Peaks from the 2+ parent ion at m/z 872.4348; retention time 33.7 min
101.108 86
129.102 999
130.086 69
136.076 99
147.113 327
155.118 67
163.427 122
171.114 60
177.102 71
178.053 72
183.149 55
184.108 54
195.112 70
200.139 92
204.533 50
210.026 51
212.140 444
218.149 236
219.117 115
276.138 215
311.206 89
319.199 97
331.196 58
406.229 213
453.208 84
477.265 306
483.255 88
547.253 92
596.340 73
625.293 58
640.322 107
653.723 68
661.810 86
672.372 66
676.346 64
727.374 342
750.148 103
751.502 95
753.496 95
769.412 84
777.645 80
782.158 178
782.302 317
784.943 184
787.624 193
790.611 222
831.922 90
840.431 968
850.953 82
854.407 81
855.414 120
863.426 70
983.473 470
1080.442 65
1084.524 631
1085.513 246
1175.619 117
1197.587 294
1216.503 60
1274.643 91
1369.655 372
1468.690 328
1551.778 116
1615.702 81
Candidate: KM(ox)VGDITGAQSYASTAK [99%]
Mods: oxidation on M2; Elemental formula: C73H122N20O27S; Share of listed intensity explained: 63%; Cleavages seen: 13 of 16; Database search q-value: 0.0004; Residues the ladder does not order: K1-M2, G4-D5, G8-A9
Fragment assignments: 147.11 y1 | 218.15 y2 | 319.20 y3 | 406.23 y4 | 477.27 y5 | 640.32 y6 | 727.37 y7 | 855.41 y8 | 983.47 y10 | 1084.52 y11 | 1197.59 y12 | 1369.66 y14 | 276.14 b2 | 547.25 b5 | 129.10 y1-18 | 130.09 y1-17 | 200.14 y2-18 | 212.14 b2-64 | 311.21 b3-64 | 483.26 b5-64 | 596.34 b6-64 | 625.29 b12-18(2+) | 101.11 a1 | 840.43 parent-64(2+) | 863.43 parent-18(2+) | 136.08 imm. Y

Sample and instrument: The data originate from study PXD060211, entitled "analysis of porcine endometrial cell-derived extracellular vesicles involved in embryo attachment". The sample derives from Sus scrofa domesticus. The study asks how hormone treatment of primary porcine endometrial cells changes the protein cargo of their secreted extracellular vesicles and their effect on embryo attachment. Vesicles from untreated cells and from cells treated with diestrus-like estradiol plus progesterone were compared by proteomics, with three biological replicates per group. Sample conditions: strain: primary endometrial cells; material: extracellular vesicles from cell culture medium; medium: DMEM without fetal bovine serum. Enzyme used for proteolysis: trypsin. The mass spectrometer was Q Exactive.